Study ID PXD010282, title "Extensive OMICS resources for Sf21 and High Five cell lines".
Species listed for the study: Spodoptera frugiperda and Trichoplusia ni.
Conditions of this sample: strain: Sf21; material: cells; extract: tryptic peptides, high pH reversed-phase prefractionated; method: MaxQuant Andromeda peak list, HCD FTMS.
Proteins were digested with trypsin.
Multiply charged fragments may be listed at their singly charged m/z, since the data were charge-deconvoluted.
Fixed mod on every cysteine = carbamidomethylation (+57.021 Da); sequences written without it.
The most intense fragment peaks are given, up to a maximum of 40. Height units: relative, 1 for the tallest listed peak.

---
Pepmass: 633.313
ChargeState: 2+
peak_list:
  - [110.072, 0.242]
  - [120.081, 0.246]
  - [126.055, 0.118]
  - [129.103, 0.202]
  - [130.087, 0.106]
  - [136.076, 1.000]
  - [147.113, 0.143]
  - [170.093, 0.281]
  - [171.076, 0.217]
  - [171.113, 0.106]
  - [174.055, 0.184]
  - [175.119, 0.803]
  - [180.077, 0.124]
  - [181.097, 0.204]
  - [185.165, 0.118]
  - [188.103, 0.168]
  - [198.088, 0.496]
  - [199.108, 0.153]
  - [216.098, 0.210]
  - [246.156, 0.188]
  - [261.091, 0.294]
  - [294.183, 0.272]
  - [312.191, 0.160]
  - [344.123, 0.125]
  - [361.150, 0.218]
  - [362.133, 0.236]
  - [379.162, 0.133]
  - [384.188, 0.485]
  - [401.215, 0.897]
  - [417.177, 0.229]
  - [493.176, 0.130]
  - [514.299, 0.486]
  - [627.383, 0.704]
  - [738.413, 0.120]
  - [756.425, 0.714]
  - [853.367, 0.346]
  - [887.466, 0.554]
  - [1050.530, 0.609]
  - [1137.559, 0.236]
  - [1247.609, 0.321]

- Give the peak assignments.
  175.12  y1 +R
401.22  y3 +PE
514.30  y4 +L
627.38  y5 +L
756.43  y6 +E
887.47  y7 +M
1050.53  y8 +Y
1137.56  y9 +S
216.10  b2 +QS
379.16  b3 +Y
384.19  y3-17
738.41  y6-18
198.09  b2-18
361.15  b3-18
362.13  b3-17
493.18  b4-17
188.10  a2
261.09  ME internal
136.08  immonium Y

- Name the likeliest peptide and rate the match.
  QSYMELLPER [99%]

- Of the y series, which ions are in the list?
  y1, y3, y4, y5, y6, y7, y8 and y9.

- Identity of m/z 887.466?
  m/z 887.466 is assigned as y7, that is, the last 7 residues (MELLPER), charge 1+.

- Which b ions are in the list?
  b2 and b3.

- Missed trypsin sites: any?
  It has none.